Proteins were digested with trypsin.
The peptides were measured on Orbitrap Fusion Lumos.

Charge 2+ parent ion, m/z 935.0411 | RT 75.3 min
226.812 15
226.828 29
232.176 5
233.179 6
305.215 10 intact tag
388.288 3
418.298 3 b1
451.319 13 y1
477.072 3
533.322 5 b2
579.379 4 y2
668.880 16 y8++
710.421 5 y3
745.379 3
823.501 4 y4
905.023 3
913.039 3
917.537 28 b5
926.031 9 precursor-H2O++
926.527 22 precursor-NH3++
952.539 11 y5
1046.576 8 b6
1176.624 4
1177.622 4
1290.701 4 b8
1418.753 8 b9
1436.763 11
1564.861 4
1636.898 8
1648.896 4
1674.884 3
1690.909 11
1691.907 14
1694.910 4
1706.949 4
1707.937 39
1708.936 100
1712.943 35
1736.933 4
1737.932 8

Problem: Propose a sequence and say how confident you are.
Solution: (tmtpro)-LDRIDELMQK(tmtpro) (confidence 99%)

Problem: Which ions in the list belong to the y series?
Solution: y1, y2, y3, y4, y5 and y8.

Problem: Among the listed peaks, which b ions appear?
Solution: b1, b2, b5, b6, b8 and b9.